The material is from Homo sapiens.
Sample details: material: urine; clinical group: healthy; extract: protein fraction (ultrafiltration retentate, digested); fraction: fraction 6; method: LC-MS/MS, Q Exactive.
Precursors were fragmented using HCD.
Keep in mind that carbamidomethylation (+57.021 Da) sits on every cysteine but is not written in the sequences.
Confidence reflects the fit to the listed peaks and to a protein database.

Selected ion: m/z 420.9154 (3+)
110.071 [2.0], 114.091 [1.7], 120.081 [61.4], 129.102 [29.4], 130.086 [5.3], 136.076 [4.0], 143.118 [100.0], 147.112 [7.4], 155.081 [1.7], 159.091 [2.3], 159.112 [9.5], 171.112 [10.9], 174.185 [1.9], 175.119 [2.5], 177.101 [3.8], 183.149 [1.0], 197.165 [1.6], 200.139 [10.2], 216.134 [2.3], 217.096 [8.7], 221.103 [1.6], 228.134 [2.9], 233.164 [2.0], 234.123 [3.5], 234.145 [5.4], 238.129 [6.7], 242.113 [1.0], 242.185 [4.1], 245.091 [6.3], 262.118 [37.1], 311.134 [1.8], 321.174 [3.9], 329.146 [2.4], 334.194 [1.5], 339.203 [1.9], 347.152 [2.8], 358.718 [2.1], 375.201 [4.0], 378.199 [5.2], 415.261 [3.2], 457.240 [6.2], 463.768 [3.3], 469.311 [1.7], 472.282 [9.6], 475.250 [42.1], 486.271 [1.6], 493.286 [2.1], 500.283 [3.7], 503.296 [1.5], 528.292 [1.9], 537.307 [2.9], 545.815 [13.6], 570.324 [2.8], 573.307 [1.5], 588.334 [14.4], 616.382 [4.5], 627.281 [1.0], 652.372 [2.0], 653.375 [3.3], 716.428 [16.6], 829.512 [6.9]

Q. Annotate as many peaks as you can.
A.
a2	143.12
F immonium	120.08
y5	475.25
internal FN	262.12
y1-H2O	129.10
y7	716.43
y6	588.33
y10^2	545.82
b2	171.11
internal NI-CO	200.14
y9^2	472.28
y1	147.11
y8	829.51
y5^2	238.13
y5-H2O	457.24
y2	234.15
y1-NH3	130.09
y4	378.20
internal IK	242.19
internal IFN	375.20
y3	321.17
internal FN-CO	234.12
y9-NH3^2	463.77
y8^2	415.26
y10-NH3^2	537.31
internal NI	228.13
y6-H2O	570.32
internal PGSS	329.15
y2-H2O	216.13
y7^2	358.72
internal PG	155.08
internal NIKL	469.31
internal FNIK	503.30
internal PGS	242.11

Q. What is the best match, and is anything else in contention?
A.
- GIFNIKLPGSSK | 99%

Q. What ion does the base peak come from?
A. Ion: a2. m/z: 143.118. Corresponds to the first 2 residues (GI), charge 1+, minus CO.

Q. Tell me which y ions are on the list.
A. y1, y2, y3, y4, y5, y6, y7, y8, y9 and y10.

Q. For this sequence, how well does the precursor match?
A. Using the theoretical m/z of 420.9152, one obtains an error of +0.5 ppm.